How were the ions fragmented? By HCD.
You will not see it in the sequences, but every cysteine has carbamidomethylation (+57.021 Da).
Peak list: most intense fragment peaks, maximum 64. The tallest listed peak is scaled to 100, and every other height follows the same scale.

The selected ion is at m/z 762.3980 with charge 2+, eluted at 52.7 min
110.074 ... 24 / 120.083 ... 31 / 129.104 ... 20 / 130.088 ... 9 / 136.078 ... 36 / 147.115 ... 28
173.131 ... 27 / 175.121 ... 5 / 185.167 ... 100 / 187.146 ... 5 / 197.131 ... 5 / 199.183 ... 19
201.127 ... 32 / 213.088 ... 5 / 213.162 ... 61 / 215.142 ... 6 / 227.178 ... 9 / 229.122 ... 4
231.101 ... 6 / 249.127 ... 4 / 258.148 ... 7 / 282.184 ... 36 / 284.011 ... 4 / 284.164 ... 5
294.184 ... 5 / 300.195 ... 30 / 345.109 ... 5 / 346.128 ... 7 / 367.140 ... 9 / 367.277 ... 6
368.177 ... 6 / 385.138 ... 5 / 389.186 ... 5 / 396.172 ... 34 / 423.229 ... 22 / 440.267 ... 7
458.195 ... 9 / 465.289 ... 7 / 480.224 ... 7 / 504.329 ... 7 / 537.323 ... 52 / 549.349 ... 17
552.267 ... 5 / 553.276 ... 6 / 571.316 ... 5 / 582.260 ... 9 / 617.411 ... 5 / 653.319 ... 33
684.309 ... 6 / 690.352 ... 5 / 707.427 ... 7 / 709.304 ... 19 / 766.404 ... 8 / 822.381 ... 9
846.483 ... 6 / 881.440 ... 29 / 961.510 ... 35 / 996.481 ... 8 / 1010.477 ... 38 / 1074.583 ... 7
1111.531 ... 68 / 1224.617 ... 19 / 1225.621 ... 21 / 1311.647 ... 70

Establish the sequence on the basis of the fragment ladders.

Precursor m/z = 762.3980, charge = 2+, neutral mass = 1522.781 Da.

The y ladder begins at 19.018 (water plus a proton) and is read from the C-terminus:
y1 147.115: +128.097 = K
y3 423.229: +276.114 = a gap consistent with E + F
y4 552.267: +129.038 = E
y5 653.319: +101.052 = T
y6 766.404: +113.085 = L/I
y7 881.440: +115.036 = a mass that would fit D
y8 1010.477: +129.037 = E
y9 1111.531: +101.054 = T
y10 1224.617: +113.086 = L/I
y11 1311.647: +87.030 = S
Remainder from the last y ion to MH+: 212.14 = a gap consistent with L/I + V

b series, N-terminal residue first, counted from a proton (1.007):
b2 213.162: +212.155 = a gap consistent with L/I + V
b3 300.195: +87.033 = S

So far the sequence reads <212.155>SLTE<115.036>LTE<276.114>K, with masses in place of the unread parts. Any L could be I.

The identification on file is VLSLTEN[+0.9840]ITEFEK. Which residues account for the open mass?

212.155 = VL (calculated 212.152)
115.036 = N[+0.9840] (calculated 115.027)
276.114 = FE (calculated 276.111)
The peptide's calculated mass is 1522.777 Da.

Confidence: 99%
Fragment ions: 120.083 -> imm. F, 129.104 -> y1-H2O, 130.088 -> y1-NH3, 147.115 -> y1, 173.131 -> LS-CO internal, 185.167 -> a2, 187.146 -> LT-CO internal, 197.131 -> LT-H2O internal, 201.127 -> LS internal, 213.088 -> TE-H2O internal, 213.162 -> b2, 215.142 -> LT internal, 229.122 -> N[+0.9840]I internal, 231.101 -> TE internal, 258.148 -> y2-H2O, 282.184 -> b3-H2O, 300.195 -> b3, 346.128 -> TEN[+0.9840] internal, 423.229 -> y3, 552.267 -> y4, 653.319 -> y5, 766.404 -> y6, 881.440 -> y7, 1010.477 -> y8, 1111.531 -> y9, 1224.617 -> y10, 1225.621 -> y10 13C, 1311.647 -> y11